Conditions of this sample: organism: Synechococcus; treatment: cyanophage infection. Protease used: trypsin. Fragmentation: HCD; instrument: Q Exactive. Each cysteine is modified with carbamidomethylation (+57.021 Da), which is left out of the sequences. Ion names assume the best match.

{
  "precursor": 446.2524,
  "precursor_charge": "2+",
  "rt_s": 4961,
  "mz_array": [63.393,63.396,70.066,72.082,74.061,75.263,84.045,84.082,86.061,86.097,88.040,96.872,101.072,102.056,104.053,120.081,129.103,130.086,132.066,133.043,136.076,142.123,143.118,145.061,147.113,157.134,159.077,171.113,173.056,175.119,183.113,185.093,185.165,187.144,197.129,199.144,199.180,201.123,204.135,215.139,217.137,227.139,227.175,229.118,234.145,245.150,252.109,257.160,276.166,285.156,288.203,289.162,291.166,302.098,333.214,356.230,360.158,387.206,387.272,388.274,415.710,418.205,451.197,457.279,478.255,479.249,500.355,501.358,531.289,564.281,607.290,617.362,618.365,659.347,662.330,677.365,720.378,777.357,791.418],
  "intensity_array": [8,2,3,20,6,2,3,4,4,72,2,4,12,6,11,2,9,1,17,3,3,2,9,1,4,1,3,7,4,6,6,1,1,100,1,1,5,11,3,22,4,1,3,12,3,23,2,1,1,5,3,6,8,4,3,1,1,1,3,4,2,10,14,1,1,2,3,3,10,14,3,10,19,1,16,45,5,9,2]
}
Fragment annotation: 74.061 (a1), 84.082 (Imm-K-NH3), 86.097 (Imm-L/I), 129.103 (y1-H2O), 130.086 (y1-NH3), 133.043 (Imm-C(cam)), 145.061 (int(SG)), 147.113 (y1), 187.144 (a2), 197.129 (b2-H2O), 199.180 (int(IL-CO)), 204.135 (y2), 215.139 (b2), 227.175 (int(IL)), 291.166 (y3), 387.206 (int(LIC)), 451.197 (y4), 564.281 (y5), 677.365 (y6)
Putative peptide: TILICSGK - 99%
PTMs: only the fixed ones
Molecular formula: C38H70N10O12S
Calculated mass: 890.4895 Da
Precursor error: +0.8 ppm
Share of listed intensity explained: 49%
Bonds covered: 6 of 7
Probable co-eluting peptide: LDMIENR (2+), giving 175.119 (y1), 229.118 (b2), 289.162 (y2), 360.158 (b3), 418.205 (y3), 531.289 (y4), 662.330 (y5), 777.357 (y6)